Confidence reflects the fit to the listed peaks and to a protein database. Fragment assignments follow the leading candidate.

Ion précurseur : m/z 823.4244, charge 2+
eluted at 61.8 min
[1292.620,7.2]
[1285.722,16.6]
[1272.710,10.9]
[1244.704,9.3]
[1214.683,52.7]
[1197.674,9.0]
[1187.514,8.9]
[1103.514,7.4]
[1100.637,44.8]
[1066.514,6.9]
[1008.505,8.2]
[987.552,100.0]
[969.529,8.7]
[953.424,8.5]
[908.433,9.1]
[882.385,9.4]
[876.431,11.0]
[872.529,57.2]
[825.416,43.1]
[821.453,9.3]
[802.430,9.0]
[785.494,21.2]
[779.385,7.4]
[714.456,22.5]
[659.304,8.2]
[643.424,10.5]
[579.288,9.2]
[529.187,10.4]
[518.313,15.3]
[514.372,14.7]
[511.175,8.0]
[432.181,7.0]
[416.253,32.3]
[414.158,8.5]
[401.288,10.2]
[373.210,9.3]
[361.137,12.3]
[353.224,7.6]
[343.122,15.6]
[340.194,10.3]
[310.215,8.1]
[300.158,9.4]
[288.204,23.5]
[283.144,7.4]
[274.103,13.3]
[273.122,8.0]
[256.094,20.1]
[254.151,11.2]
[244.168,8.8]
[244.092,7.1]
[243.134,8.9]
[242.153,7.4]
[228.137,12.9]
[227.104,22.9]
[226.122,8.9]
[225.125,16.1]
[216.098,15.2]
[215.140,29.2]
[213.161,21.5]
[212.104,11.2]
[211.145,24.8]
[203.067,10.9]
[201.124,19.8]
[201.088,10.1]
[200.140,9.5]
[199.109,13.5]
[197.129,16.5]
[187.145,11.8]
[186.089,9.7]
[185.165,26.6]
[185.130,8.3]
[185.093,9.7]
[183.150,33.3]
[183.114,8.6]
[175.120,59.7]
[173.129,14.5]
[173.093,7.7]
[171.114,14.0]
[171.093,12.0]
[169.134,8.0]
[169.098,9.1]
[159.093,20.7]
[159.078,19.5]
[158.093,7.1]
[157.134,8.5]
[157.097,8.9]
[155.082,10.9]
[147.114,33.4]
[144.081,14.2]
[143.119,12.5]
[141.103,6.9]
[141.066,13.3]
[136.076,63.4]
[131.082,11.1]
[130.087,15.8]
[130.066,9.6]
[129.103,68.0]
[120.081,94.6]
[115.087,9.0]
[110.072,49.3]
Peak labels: 175.120 [y1 +R]; 288.204 [y2 +L]; 401.288 [y3 +L]; 514.372 [y4 +L]; 643.424 [y5 +E]; 714.456 [y6 +A]; 785.494 [y7 +A]; 872.529 [y8 +S]; 987.552 [y9 +D]; 1100.637 [y10 +L]; 1214.683 [y11 +N]; 1285.722 [y12 +A]; 159.078 [b2 +AS]; 274.103 [b3 +D]; 361.137 [b4 +S]; 432.181 [b5 +A]; 659.304 [b7 +NL]; 158.093 [y1-NH3]; 969.529 [y9-H2O]; 779.385 [y15-NH3(2+)]; 141.066 [b2-H2O]; 256.094 [b3-H2O]; 343.122 [b4-H2O]; 529.187 [b6-NH3]; 131.082 [a2]; 273.122 [int SAN]
Assignment: ASDSANLDSAAELLLR
Estimated confidence: uncertain
Competing matches: ASDSANLDSAAELLIR [uncertain]

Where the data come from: Proteolytic enzyme: trypsin. Frag. method: HCD.